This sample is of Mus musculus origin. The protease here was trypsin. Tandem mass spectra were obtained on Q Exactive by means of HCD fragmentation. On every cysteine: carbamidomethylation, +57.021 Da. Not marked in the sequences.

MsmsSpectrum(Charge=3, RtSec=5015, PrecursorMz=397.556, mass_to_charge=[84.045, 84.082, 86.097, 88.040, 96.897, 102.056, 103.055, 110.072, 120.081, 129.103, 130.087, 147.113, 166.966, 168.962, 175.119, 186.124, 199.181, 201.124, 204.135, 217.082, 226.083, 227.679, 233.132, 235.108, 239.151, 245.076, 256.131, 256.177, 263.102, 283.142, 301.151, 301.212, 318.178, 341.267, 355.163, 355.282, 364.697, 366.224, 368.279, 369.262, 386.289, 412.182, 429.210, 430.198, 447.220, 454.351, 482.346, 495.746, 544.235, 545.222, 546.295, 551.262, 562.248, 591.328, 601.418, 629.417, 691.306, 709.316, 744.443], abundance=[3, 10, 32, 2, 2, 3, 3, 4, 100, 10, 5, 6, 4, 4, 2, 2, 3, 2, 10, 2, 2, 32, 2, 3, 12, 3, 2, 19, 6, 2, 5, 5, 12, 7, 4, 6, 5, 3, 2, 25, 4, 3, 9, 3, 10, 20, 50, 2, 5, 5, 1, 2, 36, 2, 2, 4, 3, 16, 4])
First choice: VRLIFDENGK
Posterior probability: 99%
Monoisotopic mass: 1189.6455 Da
Intensity explained: 82%
Bonds covered: 9 of 9
Order not shown by the fragments: none
Identified fragments: 84.045 -> imm. E-H2O; 84.082 -> imm. K-NH3; 86.097 -> imm. L/I; 88.040 -> imm. D; 102.056 -> imm. E; 120.081 -> imm. F; 129.103 -> y1-H2O+; 130.087 -> y1-NH3+; 147.113 -> y1+; 186.124 -> y2-H2O+; 204.135 -> y2+; 217.082 -> internal DE-CO; 235.108 -> internal FD-CO; 239.151 -> b2-NH3+; 245.076 -> internal DE; 256.177 -> b2+; 263.102 -> internal FD; 301.151 -> y3-NH3+; 318.178 -> y3+; 341.267 -> a3+; 355.163 -> y6++; 369.262 -> b3+; 429.210 -> y4-H2O+; 430.198 -> y4-NH3+; 447.220 -> y4+; 454.351 -> a4+; 482.346 -> b4+; 544.235 -> y5-H2O+; 545.222 -> y5-NH3+; 546.295 -> y9++; 562.248 -> y5+; 601.418 -> a5+; 629.417 -> b5+; 691.306 -> y6-H2O+; 709.316 -> y6+; 744.443 -> b6+